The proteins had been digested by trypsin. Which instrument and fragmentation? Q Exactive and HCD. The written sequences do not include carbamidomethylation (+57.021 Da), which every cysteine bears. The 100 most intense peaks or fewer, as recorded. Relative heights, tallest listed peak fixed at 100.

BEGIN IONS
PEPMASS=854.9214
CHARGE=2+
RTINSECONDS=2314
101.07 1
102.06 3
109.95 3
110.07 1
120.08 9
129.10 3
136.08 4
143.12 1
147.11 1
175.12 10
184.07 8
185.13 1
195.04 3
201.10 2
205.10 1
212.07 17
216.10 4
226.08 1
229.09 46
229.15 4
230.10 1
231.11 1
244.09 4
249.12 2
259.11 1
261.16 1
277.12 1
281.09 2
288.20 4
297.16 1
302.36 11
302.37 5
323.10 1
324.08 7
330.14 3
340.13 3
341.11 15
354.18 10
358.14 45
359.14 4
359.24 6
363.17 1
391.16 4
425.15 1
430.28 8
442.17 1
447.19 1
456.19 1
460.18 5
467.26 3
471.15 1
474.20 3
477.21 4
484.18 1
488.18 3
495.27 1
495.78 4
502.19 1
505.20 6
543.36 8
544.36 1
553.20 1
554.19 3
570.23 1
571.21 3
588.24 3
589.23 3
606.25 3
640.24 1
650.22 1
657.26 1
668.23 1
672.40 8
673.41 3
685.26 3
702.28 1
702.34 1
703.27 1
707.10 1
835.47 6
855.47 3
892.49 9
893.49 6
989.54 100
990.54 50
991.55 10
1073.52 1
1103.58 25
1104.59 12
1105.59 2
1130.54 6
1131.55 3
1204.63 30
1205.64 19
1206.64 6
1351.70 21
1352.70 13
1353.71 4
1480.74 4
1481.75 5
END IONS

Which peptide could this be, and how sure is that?
NNEFTNPGYELAALR
How sure: 0.99

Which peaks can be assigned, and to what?
989.54 [y_9], 990.54 [y_9 isotope], 229.09 [b_2], 358.14 [b_3], 1204.63 [y_11], 1103.58 [y_10], 1351.70 [y_12], 1205.64 [y_11 isotope], 212.07 [b_2-17], 341.11 [b_3-17], 1352.70 [y_12 isotope], 1104.59 [y_10 isotope], 175.12 [y_1], 991.55 [y_9 2nd isotope], 120.08 [immonium F], 892.49 [y_8], 543.36 [y_5], 430.28 [y_4], 672.40 [y_6], 505.20 [b_4], 359.24 [y_3], 893.49 [y_8 isotope], 835.47 [y_7], 1206.64 [y_11 2nd isotope], 1481.75 [y_13 isotope], 136.08 [immonium Y], 359.14 [b_3 isotope], 244.09 [NE internal], 288.20 [y_2], 1353.71 [y_12 2nd isotope], 477.21 [a_4], 391.16 [NEF internal], 216.10 [TN internal], 1480.74 [y_13], 589.23 [b_5-17], 673.41 [y_6 isotope], 588.24 [b_5-18], 330.14 [a_3], 102.06 [immonium E], 340.13 [b_3-18], 606.25 [b_5], 488.18 [b_4-17], 249.12 [FT internal], 201.10 [a_2], 1105.59 [y_10 2nd isotope], 277.12 [EF internal], 259.11 [EF-18 internal], 702.28 [b_6-18], 230.10 [b_2 isotope], 495.27 [y_9^2+], 703.27 [b_6-17], 447.19 [PGYE internal], 226.08 [NE-18 internal], 185.13 [LA internal], 544.36 [y_5 isotope], 363.17 [FTN internal], 231.11 [FT-18 internal]